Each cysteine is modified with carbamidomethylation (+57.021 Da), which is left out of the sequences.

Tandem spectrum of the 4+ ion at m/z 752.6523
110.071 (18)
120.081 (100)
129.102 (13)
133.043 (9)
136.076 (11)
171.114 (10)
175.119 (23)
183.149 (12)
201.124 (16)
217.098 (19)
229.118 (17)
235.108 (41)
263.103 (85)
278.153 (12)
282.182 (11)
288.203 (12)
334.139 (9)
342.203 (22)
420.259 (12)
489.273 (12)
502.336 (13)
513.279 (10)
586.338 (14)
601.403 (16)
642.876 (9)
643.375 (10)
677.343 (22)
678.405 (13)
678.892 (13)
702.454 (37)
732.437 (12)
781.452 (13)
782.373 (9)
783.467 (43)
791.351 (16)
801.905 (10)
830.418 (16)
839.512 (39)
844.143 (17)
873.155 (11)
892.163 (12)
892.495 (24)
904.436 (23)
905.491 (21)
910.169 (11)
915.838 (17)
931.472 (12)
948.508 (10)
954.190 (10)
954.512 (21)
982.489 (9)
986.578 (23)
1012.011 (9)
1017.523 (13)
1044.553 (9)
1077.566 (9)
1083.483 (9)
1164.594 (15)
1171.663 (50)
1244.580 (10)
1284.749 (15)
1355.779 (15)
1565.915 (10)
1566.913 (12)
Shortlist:
#1 FDAGSGMATIRHPTPLALGQFHTVTLLR: 99%
Modified residues: none
Calculated mass: 3006.5862 Da
Precursor mass error: -2.0 ppm
Cleavages seen: 18 of 27
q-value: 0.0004
Source protein: Basement membrane-specific heparan sulfate proteoglycan core protein (Hspg2, Q05793)
Peaks accounted for:
imm(H)	110.07
imm(F)	120.08
internal-LG	171.11
y1	175.12
internal-TV	201.12
a2	235.11
b2	263.10
internal-PLA	282.18
y2	288.20
b3	334.14
y7(2+)	420.26
y4	502.34
y10(2+)	586.34
y5	601.40
y11(2+)	642.88
y11(2+) iso1	643.38
y12(2+)	678.41
y6	702.45
y21(3+)	781.45
y14(2+)	783.47
y7	839.51
y23(3+)	844.14
y24(3+)	873.16
y25(3+)	892.16
y25(3+) iso1	892.50
y26(3+)	915.84
y27(3+)	954.19
y8	986.58
y10	1171.66
b12	1244.58
y11	1284.75
y12	1355.78
y14	1565.92
y14 iso1	1566.91
Apparently also in the isolation window: DIIFLLDGSDNVGK, charge 2, m/z 753.40; its peaks: b2 229.12, b3 342.20, b4 489.27, y8 791.35, y9 904.44, y10 1017.52, y11 1164.59

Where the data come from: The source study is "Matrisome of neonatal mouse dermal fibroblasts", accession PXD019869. The sample originates from Mus musculus. Experimental condition: material: extracellular matrix deposited by neonatal dermal fibroblasts; genotype: Spag17 heterozygous; extract: decellularized matrix, urea solubilized, deglycosylated, Lys-C/trypsin digest. The protein sample was treated with trypsin for digestion. Data were collected on LTQ Orbitrap Velos.